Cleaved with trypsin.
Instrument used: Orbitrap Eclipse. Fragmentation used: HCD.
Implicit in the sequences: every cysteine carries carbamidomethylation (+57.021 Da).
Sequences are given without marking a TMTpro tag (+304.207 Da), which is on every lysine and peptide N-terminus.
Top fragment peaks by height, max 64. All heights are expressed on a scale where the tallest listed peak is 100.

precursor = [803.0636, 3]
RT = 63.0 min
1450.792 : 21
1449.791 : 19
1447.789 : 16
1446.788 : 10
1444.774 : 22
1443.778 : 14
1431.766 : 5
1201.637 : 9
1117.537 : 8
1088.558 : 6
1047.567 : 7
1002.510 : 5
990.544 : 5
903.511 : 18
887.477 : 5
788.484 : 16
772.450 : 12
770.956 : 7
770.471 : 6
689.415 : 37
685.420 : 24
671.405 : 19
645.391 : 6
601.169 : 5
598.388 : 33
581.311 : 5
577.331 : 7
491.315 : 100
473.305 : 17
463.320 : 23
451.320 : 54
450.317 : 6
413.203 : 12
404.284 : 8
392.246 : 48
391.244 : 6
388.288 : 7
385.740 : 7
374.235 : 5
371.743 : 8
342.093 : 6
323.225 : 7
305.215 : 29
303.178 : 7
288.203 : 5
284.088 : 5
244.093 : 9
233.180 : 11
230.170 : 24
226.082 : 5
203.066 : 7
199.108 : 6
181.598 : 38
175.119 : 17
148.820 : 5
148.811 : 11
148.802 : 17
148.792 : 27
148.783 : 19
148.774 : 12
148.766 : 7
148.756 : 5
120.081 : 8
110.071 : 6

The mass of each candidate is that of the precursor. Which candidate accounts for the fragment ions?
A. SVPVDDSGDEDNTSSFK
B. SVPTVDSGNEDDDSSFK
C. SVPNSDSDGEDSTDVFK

It's B: SVPTVDSGNEDDDSSFK. A count of matched b and y ions gives 6 for A, 14 for B and 4 for C.

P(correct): 99%
Marked peaks: imm F (120.08), internal PT (199.11), internal DS (203.07), internal NE-18 (226.08), internal NE (244.09), tag ion (305.22), b1 (392.25), internal PTVD (413.20), y1 (451.32), a2 (463.32), b2-18 (473.31), b2 (491.32), y2 (598.39), b4-18 (671.41), y3 (685.42), b4 (689.42), b5-18 (770.47), y4 (772.45), b5 (788.48), y5 (887.48), b6 (903.51), b7 (990.54), y6 (1002.51), b8 (1047.57), y7 (1117.54)